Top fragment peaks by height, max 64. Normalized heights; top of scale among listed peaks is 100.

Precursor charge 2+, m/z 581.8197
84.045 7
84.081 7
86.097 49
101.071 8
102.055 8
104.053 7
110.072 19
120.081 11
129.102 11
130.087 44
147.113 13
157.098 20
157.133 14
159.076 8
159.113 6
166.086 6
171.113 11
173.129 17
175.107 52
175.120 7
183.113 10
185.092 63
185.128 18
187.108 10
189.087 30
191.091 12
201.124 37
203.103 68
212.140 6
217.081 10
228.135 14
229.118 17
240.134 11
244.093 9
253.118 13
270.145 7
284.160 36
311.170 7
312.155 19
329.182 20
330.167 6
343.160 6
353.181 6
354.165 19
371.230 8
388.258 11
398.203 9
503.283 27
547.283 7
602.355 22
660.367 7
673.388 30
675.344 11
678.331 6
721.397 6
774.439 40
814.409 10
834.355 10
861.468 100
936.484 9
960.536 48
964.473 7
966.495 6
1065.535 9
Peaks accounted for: 147.113: y(1), 388.258: y(3), 503.283: y(4), 602.355: y(5), 673.388: y(6), 774.439: y(7), 861.468: y(8), 960.536: y(9), 203.103: b(2), 129.102: y(1)-H2O, 130.087: y(1)-NH3, 371.230: y(3)-NH3, 185.092: b(2)-H2O, 284.160: b(3)-H2O, 175.107: a(2), 159.113: int VS-CO, 171.113: int AV, 173.129: int TV-CO, 183.113: int TV-H2O, 187.108: int VS, 189.087: int ST, 201.124: int TV, 244.093: int DQ, 343.160: int VDQ, 84.045: imm(Q-NH3), 84.081: imm(K-NH3), 86.097: imm(L/I), 101.071: imm(Q)
Shortlist:
1. TTVSTAVDQLK, high, 99%
Mods: none
Chemical formula: C49H87N13O19
Monoisotopic mass: 1161.6241 Da
Matched intensity: 67%
Bonds covered: 8 of 10
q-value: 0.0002
Protein's organism: Streptomyces rimosus
Measured neutral mass: 1161.625 Da

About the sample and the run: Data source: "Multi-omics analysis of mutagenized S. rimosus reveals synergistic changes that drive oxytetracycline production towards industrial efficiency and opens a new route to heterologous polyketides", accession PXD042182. Sample source (organism): Streptomyces rimosus subsp. rimosus. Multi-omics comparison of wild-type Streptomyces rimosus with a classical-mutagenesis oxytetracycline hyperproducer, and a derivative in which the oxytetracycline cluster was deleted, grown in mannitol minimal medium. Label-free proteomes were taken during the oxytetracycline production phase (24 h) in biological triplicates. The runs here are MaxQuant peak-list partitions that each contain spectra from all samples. Conditions of this sample: material: cells. Digest: trypsin. Instrument: Q Exactive HF. Peaks come from MaxQuant's processed lists, in which most multiply charged fragments are given as 1+.